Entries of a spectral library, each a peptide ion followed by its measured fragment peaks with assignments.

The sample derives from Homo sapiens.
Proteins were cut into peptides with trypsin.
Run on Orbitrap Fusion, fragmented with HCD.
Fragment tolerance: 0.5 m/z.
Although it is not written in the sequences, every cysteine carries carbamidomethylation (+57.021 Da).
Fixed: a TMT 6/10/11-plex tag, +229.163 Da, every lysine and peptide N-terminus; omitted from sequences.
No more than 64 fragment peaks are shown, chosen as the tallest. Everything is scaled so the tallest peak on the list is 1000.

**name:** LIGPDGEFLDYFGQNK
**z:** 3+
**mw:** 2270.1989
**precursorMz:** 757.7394
m/z (Th) | height | label
:-: | :-: | :-:
187.11 | 68 | 
229.17 | 56 | 
230.21 | 375 | 
231.20 | 47 | 
233.19 | 100 | 
251.11 | 82 | 
261.19 | 72 | 
270.16 | 53 | 
283.15 | 65 | 
300.94 | 80 | 
313.30 | 52 | 
315.25 | 66 | a1
330.33 | 59 | 
343.30 | 241 | b1
376.30 | 528 | y1
377.32 | 119 | y1+i
428.42 | 54 | a2
447.50 | 52 | 
456.38 | 468 | b2
457.38 | 103 | b2+i
473.39 | 100 | y2-NH3
475.42 | 68 | 
490.37 | 445 | y2
491.39 | 104 | y2+i
513.43 | 193 | b3
514.41 | 59 | b3+i
590.42 | 86 | 
601.36 | 80 | y3-NH3
618.44 | 178 | y3
619.42 | 71 | y3+i
658.43 | 134 | y4-NH3
659.36 | 88 | 
675.47 | 863 | y4
676.48 | 292 | y4+i
677.43 | 57 | 
692.36 | 87 | 
693.33 | 57 | 
703.56 | 54 | 
725.56 | 331 | b11²⁺ or b5
726.54 | 132 | 
782.54 | 219 | b6
783.54 | 89 | b6+i
805.49 | 187 | y5-NH3
806.56 | 55 | y5-NH3+i
822.57 | 416 | y5
823.57 | 191 | y5+i
883.57 | 126 | a7
884.56 | 49 | 
893.53 | 48 | b7-H2O
911.60 | 1000 | b7
912.57 | 604 | b7+i
913.59 | 113 | 
985.63 | 107 | y6
986.60 | 73 | y6+i
1030.66 | 74 | 
1058.63 | 326 | b8
1059.64 | 263 | b8+i
1060.70 | 60 | 
1100.66 | 150 | y7
1101.68 | 107 | y7+i
1171.73 | 48 | b9
1286.81 | 347 | b10
1287.78 | 394 | 
1288.85 | 94 | 
//
Confidence: 0.99

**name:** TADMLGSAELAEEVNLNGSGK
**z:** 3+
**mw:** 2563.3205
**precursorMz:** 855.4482
m/z (Th) | height | label
:-: | :-: | :-:
173.10 | 110 | 
201.11 | 343 | 
230.20 | 497 | 
231.20 | 109 | 
241.11 | 119 | 
259.04 | 131 | 
314.19 | 141 | 
330.23 | 194 | 
376.36 | 301 | y1
381.19 | 138 | 
409.76 | 231 | 
433.39 | 411 | y2
434.36 | 133 | y2+i
444.42 | 359 | 
445.37 | 197 | 
453.42 | 171 | b7²⁺
479.92 | 599 | 
489.00 | 192 | b8²⁺
517.34 | 353 | b3
518.34 | 119 | b3+i
520.39 | 247 | y3
544.35 | 135 | 
553.54 | 393 | 
577.42 | 542 | y4
578.38 | 287 | 
610.14 | 210 | b10²⁺
611.08 | 109 | 
645.78 | 109 | 
648.39 | 421 | b4
649.36 | 157 | b4+i
657.44 | 124 | 
674.42 | 176 | 
675.44 | 105 | 
685.54 | 102 | 
691.44 | 946 | y5
692.50 | 387 | y5+i
761.44 | 519 | b5
762.48 | 303 | b5+i
804.55 | 224 | y6
805.54 | 146 | y6+i
818.49 | 323 | b6
819.47 | 185 | b6+i
820.42 | 139 | 
887.56 | 269 | b7-H2O
888.63 | 159 | b7-H2O+i
901.59 | 113 | y7-NH3
902.70 | 103 | 
905.53 | 466 | b7
906.53 | 258 | b7+i
918.58 | 525 | y7
919.58 | 241 | y7+i
958.63 | 145 | 
976.56 | 244 | b8
977.60 | 266 | 
1000.60 | 101 | y8-NH3
1017.64 | 182 | y8
1018.64 | 113 | y8+i
1105.65 | 1000 | b9
1106.65 | 735 | b9+i
1107.71 | 167 | 
1218.73 | 294 | b10
1219.73 | 291 | 
1289.68 | 155 | b11
1290.79 | 193 | 
//
Confidence: 0.99

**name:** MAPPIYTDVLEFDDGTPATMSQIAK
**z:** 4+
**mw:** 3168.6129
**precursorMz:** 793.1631
m/z (Th) | height | label
:-: | :-: | :-:
230.15 | 180 | 
231.17 | 73 | 
243.21 | 77 | 
247.09 | 84 | 
252.17 | 96 | 
265.13 | 101 | 
270.09 | 128 | 
313.63 | 144 | 
356.32 | 60 | 
361.22 | 89 | b1
362.14 | 140 | 
370.32 | 84 | b5²⁺
371.21 | 78 | 
376.26 | 329 | y1
377.34 | 88 | y1+i
380.19 | 197 | 
432.31 | 347 | b2
447.35 | 796 | y2
448.31 | 221 | y2+i
449.38 | 73 | 
451.91 | 341 | b6²⁺
488.26 | 66 | 
490.30 | 64 | 
493.47 | 224 | 
502.45 | 113 | b7²⁺
505.31 | 69 | 
529.30 | 148 | b3
551.06 | 205 | 
559.76 | 96 | 
560.51 | 332 | y3
561.41 | 131 | y3+i
579.42 | 60 | 
586.46 | 61 | 
588.53 | 115 | y9²⁺
609.31 | 102 | 
616.27 | 69 | 
631.72 | 65 | 
635.33 | 72 | 
671.49 | 81 | y4-NH3
687.31 | 99 | 
688.55 | 201 | y4
689.45 | 77 | y4+i
690.52 | 62 | 
711.49 | 66 | a5
739.54 | 1000 | b5
740.45 | 350 | b5+i
741.45 | 103 | 
758.59 | 63 | y5-NH3
775.57 | 290 | y5
776.50 | 91 | y5+i
853.59 | 61 | 
874.54 | 64 | a6
902.58 | 183 | b6
903.61 | 96 | b6+i
906.61 | 101 | y6
1003.59 | 79 | b7
1007.62 | 106 | y7
1118.66 | 357 | b8
1119.63 | 169 | b8+i
1120.66 | 79 | 
1175.73 | 327 | y9
1176.75 | 179 | y9+i
1217.69 | 124 | b9
1218.72 | 62 | b9+i
//
Confidence: 0.99